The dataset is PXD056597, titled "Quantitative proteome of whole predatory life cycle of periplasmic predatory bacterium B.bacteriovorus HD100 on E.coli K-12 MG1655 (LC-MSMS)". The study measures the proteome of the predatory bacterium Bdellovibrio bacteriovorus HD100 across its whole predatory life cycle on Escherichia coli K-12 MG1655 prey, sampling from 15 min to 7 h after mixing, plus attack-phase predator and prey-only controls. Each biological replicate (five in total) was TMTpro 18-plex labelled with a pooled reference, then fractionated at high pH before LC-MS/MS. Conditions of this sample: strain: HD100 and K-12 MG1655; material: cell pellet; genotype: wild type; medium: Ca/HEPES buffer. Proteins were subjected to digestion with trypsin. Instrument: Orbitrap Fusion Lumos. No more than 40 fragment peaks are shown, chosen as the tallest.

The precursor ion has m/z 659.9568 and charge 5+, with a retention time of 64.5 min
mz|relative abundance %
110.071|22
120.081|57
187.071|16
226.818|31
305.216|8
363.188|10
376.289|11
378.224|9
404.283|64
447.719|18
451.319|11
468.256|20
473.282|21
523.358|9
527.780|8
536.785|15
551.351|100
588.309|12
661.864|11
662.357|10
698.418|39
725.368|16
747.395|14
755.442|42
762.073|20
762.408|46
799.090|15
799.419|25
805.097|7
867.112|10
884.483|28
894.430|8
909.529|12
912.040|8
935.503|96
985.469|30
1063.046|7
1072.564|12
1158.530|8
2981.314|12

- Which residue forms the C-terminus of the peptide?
  R, that is, arginine.

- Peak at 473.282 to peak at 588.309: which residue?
  The two peaks differ by 115.027; this matches aspartate (D), residue mass 115.027.

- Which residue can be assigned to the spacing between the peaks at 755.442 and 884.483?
  Observed difference: 129.041. Matching residue: glutamate (E). Residue mass: 129.043.

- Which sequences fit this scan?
    [TMTpro]-VFFGEQGELVK[TMTpro]DEHHPLHDLNAR [near certain, 99%]

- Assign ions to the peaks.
    551.351 b2
  935.503 y8
  404.283 b1
  120.081 Imm-F
  762.408 y17 3+ M+1
  755.442 b4
  698.418 b3
  884.483 b5
  110.071 Imm-H
  473.282 y4
  468.256 y8 2+
  762.073 y17 3+
  187.071 internal GE
  725.368 y6
  536.785 y9 2+
  588.309 y5
  1072.564 y9
  376.289 a1
  662.357 y14 3+
  363.188 y6 2+
  523.358 a2
  305.216 tag ion
  527.780 y9-H2O 2+

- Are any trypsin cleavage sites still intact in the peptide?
  1 found, after K11.